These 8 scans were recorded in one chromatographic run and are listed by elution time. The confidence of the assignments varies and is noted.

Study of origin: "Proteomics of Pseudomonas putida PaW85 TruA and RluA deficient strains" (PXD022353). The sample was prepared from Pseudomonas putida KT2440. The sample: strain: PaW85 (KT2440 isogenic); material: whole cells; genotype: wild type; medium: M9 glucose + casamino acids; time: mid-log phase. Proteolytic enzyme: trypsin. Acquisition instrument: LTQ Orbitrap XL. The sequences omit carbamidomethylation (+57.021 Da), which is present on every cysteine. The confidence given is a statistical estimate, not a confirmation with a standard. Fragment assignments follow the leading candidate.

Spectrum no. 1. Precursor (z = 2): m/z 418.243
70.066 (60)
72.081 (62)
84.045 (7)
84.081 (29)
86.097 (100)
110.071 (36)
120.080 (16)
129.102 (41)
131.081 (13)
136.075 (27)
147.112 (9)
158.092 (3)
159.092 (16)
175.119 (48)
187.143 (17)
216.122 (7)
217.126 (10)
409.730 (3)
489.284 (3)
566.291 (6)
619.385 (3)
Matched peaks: none
Best match: no confident match

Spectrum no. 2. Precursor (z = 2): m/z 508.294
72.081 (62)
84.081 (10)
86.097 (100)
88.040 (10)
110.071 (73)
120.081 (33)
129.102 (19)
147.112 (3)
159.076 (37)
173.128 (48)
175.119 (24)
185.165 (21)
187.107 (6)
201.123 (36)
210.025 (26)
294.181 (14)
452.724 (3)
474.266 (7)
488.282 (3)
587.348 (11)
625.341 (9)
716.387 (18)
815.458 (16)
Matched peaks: [(72.081, "immonium V"), (86.097, "immonium L/I"), (173.128, "a(2)"), (175.119, "y(1)"), (201.123, "b(2)"), (294.181, "y(5)++"), (474.266, "y(4)"), (587.348, "y(5)"), (716.387, "y(6)"), (815.458, "y(7)")]
Best match: SLVELAVER
Estimated probability: 0.85
Competing matches: none of these, 0.15
Chemical formula: C44H78N12O15 | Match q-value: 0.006 | Source protein: Transcriptional regulator, GntR family (PP_0969, Q88P84) | Protein positions: 9-17 | Species: Pseudomonas putida

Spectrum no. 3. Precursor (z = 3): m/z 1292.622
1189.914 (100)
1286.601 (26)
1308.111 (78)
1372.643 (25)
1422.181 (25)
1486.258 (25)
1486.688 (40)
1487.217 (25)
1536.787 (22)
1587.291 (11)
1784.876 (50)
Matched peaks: none
Best match: unknown

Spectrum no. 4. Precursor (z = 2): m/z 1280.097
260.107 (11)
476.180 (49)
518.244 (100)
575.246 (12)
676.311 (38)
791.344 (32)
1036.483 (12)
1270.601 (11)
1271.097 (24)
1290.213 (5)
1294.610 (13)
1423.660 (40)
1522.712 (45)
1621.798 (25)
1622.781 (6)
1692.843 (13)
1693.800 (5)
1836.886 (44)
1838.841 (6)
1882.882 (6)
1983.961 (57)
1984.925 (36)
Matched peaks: none
Best match: unknown

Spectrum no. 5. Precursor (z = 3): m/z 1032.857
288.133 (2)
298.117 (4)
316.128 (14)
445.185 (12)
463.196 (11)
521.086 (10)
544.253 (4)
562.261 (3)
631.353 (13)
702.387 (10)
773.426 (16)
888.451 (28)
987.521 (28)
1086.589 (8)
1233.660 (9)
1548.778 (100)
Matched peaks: none
Best match: not identified

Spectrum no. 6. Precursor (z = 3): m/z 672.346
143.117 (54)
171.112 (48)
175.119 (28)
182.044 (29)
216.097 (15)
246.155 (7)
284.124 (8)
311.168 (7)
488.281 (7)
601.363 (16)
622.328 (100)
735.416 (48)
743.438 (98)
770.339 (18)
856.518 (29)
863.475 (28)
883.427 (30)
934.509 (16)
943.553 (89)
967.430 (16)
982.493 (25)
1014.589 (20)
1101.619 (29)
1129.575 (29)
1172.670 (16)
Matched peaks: none
Best match: no confident match
Some peaks fit a peptide that may have been co-isolated: GIASASLAAILEAR [z=2] - b(2) 171.112, y(1) 175.119, y(2) 246.155, y(4) 488.281, y(5) 601.363, y(7) 743.438, y(9) 943.553, y(10) 1014.589, y(12) 1172.670

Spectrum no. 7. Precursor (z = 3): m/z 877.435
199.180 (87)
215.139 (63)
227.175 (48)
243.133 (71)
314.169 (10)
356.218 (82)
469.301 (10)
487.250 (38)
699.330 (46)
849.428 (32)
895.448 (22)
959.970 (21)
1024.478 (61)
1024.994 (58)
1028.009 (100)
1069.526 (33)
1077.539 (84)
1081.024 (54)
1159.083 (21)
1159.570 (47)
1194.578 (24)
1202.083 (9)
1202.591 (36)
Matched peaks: [(215.139, "a(2)"), (243.133, "b(2)"), (314.169, "b(3)"), (849.428, "y(15)++"), (1028.009, "y(18)++"), (1077.539, "y(19)++"), (1159.083, "y(20)++"), (1194.578, "y(21)++")]
Best match: ELAYVDEIAGLEQREYLAEYAGK
Estimated probability: 0.60
Competing matches: none of these, 0.40

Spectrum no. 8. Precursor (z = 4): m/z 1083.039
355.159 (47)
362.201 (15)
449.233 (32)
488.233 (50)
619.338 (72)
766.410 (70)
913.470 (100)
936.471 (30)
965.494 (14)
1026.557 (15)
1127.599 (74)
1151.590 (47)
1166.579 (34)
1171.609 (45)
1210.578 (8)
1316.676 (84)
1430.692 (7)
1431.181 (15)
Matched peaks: none
Best match: not identified